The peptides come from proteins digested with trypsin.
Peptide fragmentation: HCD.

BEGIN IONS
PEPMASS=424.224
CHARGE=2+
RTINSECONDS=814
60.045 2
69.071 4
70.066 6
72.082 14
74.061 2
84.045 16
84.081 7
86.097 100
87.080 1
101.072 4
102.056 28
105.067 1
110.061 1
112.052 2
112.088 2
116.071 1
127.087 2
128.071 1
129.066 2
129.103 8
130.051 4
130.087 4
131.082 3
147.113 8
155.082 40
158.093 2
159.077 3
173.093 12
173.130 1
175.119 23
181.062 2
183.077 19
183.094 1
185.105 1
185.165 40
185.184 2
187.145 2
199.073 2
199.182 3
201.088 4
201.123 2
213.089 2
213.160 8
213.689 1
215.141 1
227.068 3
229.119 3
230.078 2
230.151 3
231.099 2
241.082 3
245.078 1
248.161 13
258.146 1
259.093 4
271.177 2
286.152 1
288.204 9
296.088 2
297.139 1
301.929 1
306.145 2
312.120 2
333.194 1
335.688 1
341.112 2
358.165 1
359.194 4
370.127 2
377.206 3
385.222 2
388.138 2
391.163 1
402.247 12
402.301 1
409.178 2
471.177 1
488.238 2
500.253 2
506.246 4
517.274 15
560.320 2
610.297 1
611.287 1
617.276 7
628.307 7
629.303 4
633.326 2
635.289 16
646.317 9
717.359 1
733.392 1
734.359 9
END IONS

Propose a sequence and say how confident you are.
IVEEETK
Conf.: 0.99
Next best: -

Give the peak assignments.
  147.113 y1
  248.161 y2
  377.206 y3
  506.246 y4
  635.289 y5
  734.359 y6
  213.160 b2
  129.103 y1-H2O
  130.087 y1-NH3
  230.151 y2-H2O
  359.194 y3-H2O
  488.238 y4-H2O
  617.276 y5-H2O
  185.165 a2
  201.123 VE-CO internal
  213.089 ET-H2O internal
  229.119 VE internal
  231.099 ET internal
  241.082 EE-H2O internal
  259.093 EE internal
  370.127 EEE-H2O internal
  388.138 EEE internal
  72.082 immonium V
  74.061 immonium T
  84.045 immonium E-H2O
  84.081 immonium K-NH3
  86.097 immonium L/I
  102.056 immonium E
Another precursor seems to contribute: EAEDNIR/2 at m/z 423.70, with y1 175.119, b2 201.088, y2 288.204, y3 402.247, y4 517.274, y5 646.317, y6 717.359